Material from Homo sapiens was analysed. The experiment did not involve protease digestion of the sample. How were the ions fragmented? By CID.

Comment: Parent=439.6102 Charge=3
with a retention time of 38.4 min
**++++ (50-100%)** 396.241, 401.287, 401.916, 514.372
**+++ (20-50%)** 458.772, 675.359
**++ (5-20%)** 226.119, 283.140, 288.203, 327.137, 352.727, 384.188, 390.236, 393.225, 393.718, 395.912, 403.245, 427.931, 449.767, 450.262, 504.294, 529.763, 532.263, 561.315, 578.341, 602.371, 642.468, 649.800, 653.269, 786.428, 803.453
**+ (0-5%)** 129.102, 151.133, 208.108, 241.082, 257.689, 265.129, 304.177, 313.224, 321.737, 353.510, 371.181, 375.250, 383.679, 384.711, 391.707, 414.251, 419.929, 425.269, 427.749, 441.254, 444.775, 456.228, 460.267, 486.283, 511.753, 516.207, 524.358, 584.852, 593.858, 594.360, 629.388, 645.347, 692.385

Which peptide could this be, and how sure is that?
RFVTGNKILRI - 0.99

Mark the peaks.
y(2)	288.203
y(3)	401.287
y(4)	514.372
y(4)²⁺	257.689
y(5)	642.468
y(5)²⁺	321.737
b(2)	304.177
b(3)	403.245
b(4)	504.294
b(5)	561.315
b(6)	675.359
b(7)	803.453
b(8)²⁺	458.772
y(5)-NH3²⁺	313.224
b(4)-H2O	486.283
b(7)-NH3	786.428
b(7)-H2O²⁺	393.225
b(7)-NH3²⁺	393.718
b(8)-H2O²⁺	449.767
b(8)-NH3²⁺	450.262
b(10)-NH3²⁺	584.852
a(3)	375.250